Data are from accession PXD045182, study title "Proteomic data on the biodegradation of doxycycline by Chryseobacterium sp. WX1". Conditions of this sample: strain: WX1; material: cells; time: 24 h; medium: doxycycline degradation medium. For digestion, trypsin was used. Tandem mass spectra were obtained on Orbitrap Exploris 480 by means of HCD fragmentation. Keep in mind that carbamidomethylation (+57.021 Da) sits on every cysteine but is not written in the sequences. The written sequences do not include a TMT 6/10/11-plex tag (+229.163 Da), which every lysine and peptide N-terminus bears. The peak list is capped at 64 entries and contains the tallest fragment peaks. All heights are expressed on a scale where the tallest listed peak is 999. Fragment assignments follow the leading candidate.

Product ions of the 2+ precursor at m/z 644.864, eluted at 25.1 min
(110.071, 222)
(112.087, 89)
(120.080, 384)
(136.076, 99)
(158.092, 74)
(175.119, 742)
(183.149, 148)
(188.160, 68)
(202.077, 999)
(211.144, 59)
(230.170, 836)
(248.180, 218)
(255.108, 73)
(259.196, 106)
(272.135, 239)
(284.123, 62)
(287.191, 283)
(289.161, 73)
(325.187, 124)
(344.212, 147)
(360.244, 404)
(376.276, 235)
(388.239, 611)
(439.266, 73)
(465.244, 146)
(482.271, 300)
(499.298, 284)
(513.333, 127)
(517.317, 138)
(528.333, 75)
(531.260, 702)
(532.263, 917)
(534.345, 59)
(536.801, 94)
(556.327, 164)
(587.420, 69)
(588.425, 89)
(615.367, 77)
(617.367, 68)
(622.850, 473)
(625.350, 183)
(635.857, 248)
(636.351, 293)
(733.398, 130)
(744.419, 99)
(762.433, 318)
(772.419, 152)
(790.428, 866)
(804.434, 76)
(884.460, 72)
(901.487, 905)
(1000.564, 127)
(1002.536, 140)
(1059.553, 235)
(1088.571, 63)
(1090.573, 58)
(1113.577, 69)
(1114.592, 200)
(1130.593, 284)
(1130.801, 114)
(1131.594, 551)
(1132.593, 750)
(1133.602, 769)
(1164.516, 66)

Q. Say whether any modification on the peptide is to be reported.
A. None to report.

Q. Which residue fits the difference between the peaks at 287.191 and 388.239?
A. The separation is 101.048, consistent with threonine (T) at residue mass 101.048.

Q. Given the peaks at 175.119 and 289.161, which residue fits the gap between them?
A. Gap of 114.042 observed, consistent with residue mass 114.043 for asparagine (N).

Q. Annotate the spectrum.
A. y1 at 175.119; y2 at 289.161; y4 at 499.298; y6 at 733.398; y7 at 804.434; y8 at 901.487; y9 at 1002.536; b1 at 287.191; b2 at 388.239; b4 at 556.327; b6 at 790.428; b8 at 1000.564; y1-NH3 at 158.092; y2-NH3 at 272.135; y4-NH3 at 482.271; y8-NH3 at 884.460; b5-H2O at 625.350; b6-H2O at 772.419; a1 at 259.196; a2 at 360.244; a4 at 528.333; a6 at 762.433; precursor-H2O²⁺ at 635.857; precursor-NH3²⁺ at 636.351; internal-PL-CO at 183.149; internal-PL at 211.144; internal-PLN at 325.187; R-NH3 immonium at 112.087; F immonium at 120.080; whole tag at 230.170

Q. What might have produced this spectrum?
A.
1. GTPASFPLNR: 99%